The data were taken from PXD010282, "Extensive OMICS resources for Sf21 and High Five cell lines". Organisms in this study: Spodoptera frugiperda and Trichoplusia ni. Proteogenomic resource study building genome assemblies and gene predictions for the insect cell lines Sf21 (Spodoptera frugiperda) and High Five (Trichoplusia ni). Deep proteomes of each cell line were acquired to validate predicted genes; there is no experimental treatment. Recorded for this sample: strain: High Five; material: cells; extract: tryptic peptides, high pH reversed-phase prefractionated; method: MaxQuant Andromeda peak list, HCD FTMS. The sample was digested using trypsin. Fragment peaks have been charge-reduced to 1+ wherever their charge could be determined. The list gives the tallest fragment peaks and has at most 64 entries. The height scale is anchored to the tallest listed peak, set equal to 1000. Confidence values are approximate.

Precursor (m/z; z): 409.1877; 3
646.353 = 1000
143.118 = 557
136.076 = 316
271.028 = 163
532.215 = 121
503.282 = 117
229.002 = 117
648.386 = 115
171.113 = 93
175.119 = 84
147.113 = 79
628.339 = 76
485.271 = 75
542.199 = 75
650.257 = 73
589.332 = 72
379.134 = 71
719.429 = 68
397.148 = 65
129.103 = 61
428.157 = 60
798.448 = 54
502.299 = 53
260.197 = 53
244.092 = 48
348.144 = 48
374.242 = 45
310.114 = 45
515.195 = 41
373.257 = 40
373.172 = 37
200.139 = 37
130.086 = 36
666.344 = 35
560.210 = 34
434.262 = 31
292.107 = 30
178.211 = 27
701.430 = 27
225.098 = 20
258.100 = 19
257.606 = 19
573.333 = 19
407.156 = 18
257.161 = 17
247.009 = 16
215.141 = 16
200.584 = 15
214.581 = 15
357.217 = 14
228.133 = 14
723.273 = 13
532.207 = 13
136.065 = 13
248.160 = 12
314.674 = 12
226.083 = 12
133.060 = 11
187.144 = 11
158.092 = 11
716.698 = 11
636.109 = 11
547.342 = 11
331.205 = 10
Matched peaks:
| m/z | ion |
|---|---|
| 129.103 | y1-18 |
| 130.086 | y1-17 |
| 136.076 | imm. Y |
| 147.113 | y1 |
| 260.197 | y2 |
| 292.107 | b3-18 |
| 310.114 | b3 |
| 357.217 | y3-17 |
| 374.242 | y3 |
| 379.134 | b4-18 |
| 397.148 | b4 |
| 407.156 | YEN internal |
| 485.271 | y4-18 |
| 503.282 | y4 |
| 532.215 | a5 |
| 542.199 | b5-18 |
| 560.210 | b5 |
| 666.344 | y5 |
| 723.273 | b6 |
Candidates, best first:
1) GDHSYYENLK 0.99
Mods: none; Elemental formula: C54H76N14O19; Mass error: +0.1 ppm; Intensity explained: 29%; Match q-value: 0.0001; Order not fixed by the main ion series: G1-H3